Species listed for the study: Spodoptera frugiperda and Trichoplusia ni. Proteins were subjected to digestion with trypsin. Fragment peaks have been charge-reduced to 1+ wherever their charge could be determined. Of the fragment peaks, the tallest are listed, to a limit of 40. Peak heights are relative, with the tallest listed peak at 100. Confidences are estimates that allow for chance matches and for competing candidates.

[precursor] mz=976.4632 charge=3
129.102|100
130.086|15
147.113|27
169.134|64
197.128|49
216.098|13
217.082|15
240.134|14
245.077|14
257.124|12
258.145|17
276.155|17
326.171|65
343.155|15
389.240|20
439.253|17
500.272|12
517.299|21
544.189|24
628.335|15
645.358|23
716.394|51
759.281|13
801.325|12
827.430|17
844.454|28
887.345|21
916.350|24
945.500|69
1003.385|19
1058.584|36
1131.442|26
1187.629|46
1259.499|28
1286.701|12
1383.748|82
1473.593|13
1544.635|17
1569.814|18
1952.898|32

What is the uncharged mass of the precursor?
2926.368 Da, i.e. (m/z − 1.00728) × 3.

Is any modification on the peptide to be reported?
No, none to report.

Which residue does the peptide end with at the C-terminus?
K, lysine.

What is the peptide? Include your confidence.
DEKPDDTDSQQVDAPVELTQAQQLEK [99%]

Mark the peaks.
{"y1": 147.11, "y2": 276.16, "y3": 389.24, "y4": 517.30, "y5": 645.36, "y6": 716.39, "y7": 844.45, "y8": 945.50, "y9": 1058.58, "y10": 1187.63, "y11": 1286.70, "y12": 1383.75, "y14": 1569.81, "b2": 245.08, "b7": 801.33, "b8": 916.35, "b9": 1003.39, "b10": 1131.44, "b11": 1259.50, "b13": 1473.59, "b14": 1544.64, "y1-H2O": 129.10, "y1-NH3": 130.09, "y2-H2O": 258.15, "y4-NH3": 500.27, "y5-NH3": 628.34, "y7-NH3": 827.43, "a2": 217.08, "int(PV-CO)": 169.13, "int(PV)": 197.13, "int(SQ)": 216.10, "int(QQ)": 257.12, "int(PVE)": 326.17, "int(PVEL)": 439.25, "int(PDDTD)": 544.19}

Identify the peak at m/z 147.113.
m/z 147.113 represents y1, namely the last residue (K), charge 1+.

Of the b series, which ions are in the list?
b2, b7, b8, b9, b10, b11, b13 and b14.

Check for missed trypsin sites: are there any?
Missed cleavages: none.

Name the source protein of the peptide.
Muscle-specific protein 300 kDa isoform X1 (LOC118265080, A0A9R0F4L3, Spodoptera frugiperda), residues 12349 to 12374 (other genes whose proteins hold it: 1).